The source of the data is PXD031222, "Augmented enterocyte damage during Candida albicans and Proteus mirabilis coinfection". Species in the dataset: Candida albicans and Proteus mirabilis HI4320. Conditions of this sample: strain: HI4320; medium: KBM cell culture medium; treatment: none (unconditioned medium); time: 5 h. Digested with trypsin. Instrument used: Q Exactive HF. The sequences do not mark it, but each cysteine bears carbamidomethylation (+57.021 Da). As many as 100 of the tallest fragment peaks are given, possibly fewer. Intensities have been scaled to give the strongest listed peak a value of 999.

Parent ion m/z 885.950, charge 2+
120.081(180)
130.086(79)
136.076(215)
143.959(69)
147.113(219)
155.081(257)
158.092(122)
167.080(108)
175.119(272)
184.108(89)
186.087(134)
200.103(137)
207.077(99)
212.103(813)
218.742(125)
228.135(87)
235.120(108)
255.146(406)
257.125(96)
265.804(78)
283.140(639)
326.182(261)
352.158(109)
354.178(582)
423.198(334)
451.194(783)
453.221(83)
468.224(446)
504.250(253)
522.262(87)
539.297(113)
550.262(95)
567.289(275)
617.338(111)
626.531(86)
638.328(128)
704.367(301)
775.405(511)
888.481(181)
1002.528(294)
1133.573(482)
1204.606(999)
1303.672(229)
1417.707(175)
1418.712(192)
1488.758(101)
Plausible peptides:
- PGGAANVAMNIASLGANSR, probability 99%
Theoretical neutral mass: 1769.8843 Da; Explained intensity: 82%; Backbone bonds with an ion: 14 of 18; Protein: Bifunctional protein HldE (hldE, B4EW46); Residues: 50-68
Ions assigned:
* 175.119 = y1
* 504.250 = y5
* 617.338 = y6
* 704.367 = y7
* 775.405 = y8
* 888.481 = y9
* 1002.528 = y10
* 1133.573 = y11
* 1204.606 = y12
* 1303.672 = y13
* 1417.707 = y14
* 1488.758 = y15
* 155.081 = b2
* 212.103 = b3
* 283.140 = b4
* 354.178 = b5
* 468.224 = b6
* 567.289 = b7
* 638.328 = b8
* 158.092 = y1-17
* 451.194 = b6-17
* 550.262 = b7-17
* 184.108 = a3
* 255.146 = a4
* 326.182 = a5
* 186.087 = int(AN)
* 200.103 = int(GAA)
* 228.135 = int(NI)
* 257.125 = int(AAN)
* 1418.712 = y14 iso1